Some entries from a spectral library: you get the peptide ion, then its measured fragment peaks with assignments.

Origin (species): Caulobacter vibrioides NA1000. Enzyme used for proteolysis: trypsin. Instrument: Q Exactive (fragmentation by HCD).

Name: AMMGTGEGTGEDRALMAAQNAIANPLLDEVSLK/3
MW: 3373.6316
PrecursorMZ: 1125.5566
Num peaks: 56
235.0292 6
248.0780 7
250.0937 9
260.1977 6 y2
297.4037 7
302.5194 7
312.0482 15
314.1459 12 internal AQN
330.0617 9
347.2270 12 y3
385.1816 8 internal AAQN
419.1229 6
446.2953 11 y4
473.2156 8
563.4675 7
575.3465 12 y5
660.2449 12 b7-H2O
690.3652 16 y6
742.5684 7
803.4568 12 y7
815.3606 54
839.4113 30
896.9055 10
944.9673 12
945.4724 16
996.9341 13 b20^2
1013.5868 99 y9
1016.4295 58
1023.4500 9 b21-H2O^2
1023.9374 10 b21-NH3^2
1025.5023 34
1032.4546 29 b21^2
1057.4431 14
1064.5679 10
1065.6554 11
1076.1060 10
1109.8303 16
1127.6418 63 y10
1198.6683 100 y11
1200.6627 13
1311.7347 66 y12
1349.7114 13
1382.7833 13 y13
1442.2291 11 y28^2
1477.6693 12 b15
1496.8297 15 y14
1552.6376 27
1609.6958 9
1679.7177 12 b17
1680.7152 14 b17 iso1
1750.7684 24 b18
1759.9803 9
1881.5009 11
2713.4233 11
2891.0833 13
3311.6206 9
Confidence in the match: 99%

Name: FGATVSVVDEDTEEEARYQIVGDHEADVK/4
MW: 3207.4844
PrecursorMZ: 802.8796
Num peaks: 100
228.1700 7 y2-H2O
230.1128 8 internal GAT
245.0763 9 internal DE
246.1808 100 y2
254.1499 6
268.1643 19 internal VSV-H2O
270.1435 6
276.1347 43 b3
276.1623 7
283.1761 8
286.1754 17 internal VSV
311.1700 16
312.0487 20
329.1817 6 internal GATV
330.0596 15
330.1804 7
348.0694 9
359.1701 72 b4-H2O
369.2112 8
377.1814 23 b4
387.2035 15
413.2164 6
428.0365 16
430.2436 23
431.2361 20
448.2540 17 a5
453.1692 6 internal DHEA
458.2400 57 b5-H2O
476.2466 19 b5
497.2788 8
527.2604 21
545.2711 8 b6-H2O
599.2920 5
625.2214 17
626.3220 5
644.3333 14 b7-H2O
698.3451 38 y6
724.2914 14
735.6837 8
765.3895 6 y13^2
778.3430 6 y20^3
778.6888 14
799.1292 7
800.9023 7 y14^2
813.3617 6 y7
817.0275 14
849.7233 39 y22^3
863.3746 6
865.4255 8 y15^2
865.9303 14 y15^2 iso1
870.3970 40 y8
882.7391 8 y23^3
883.3997 14 b24^3
894.4083 7
911.7537 19 y24^3
922.4124 8
929.9496 20 y16^2
933.4264 6
945.4453 7
969.4641 32 y9
971.4418 6
980.4386 8
982.4428 6
983.4606 7
994.4612 23 y17^2
1008.3066 7
1008.5083 6
1044.4529 17
1044.9882 38 y18^2
1082.5354 19 y10
1093.9686 13
1101.9524 9
1102.4805 58
1102.9991 58
1104.0165 12
1120.4865 6
1149.5255 7
1151.4789 36
1151.9966 27
1153.5071 8
1158.5027 16 y20-NH3^2
1159.5219 14
1167.0371 28 y20^2
1201.0217 8
1216.0337 30 y21-NH3^2
1224.5496 96 y21^2
1242.6746 6
1244.5522 33
1274.0830 56 y22^2
1275.5597 38
1294.0862 7
1295.0613 7
1323.5864 6 y23^2
1324.6029 14 b24^2
1367.1318 14 y24^2
1367.6272 37 y24^2 iso1
1578.7053 6
1850.8197 7
2771.1902 6
2800.8911 5
Confidence in the match: 99%

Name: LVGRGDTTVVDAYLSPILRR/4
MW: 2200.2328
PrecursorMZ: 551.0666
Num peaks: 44
152.0560 6
159.0911 6
170.0594 4
175.1180 13 y1
176.6349 4
184.1321 6
185.1638 9 a2
245.1351 6
245.1604 5
274.1193 6
287.1043 7
299.0578 6
317.0677 10
323.0291 6
327.7215 6 y5^2
371.2372 9 y6^2
413.8508 6
427.7797 12 y7^2
509.3115 28 y8^2
534.1032 7
544.8324 73 y9^2
560.8180 9
573.3110 7
593.3183 8
598.3268 8 b6
602.3413 100 y10^2
637.3975 9
649.8387 8
650.0955 25
650.3469 35
651.8741 69 y11^2
652.3762 74 y11^2 iso1
663.7000 8 y18^3
664.0327 29
696.7188 8 y19^3
697.0560 11 y19^3 iso1
701.4047 14 y12^2
782.4117 35 b8-H2O
800.4222 38 b8
820.4470 7
899.4917 25 b9
1009.9692 7
1010.2892 28
1010.5175 29
Confidence in the match: 99%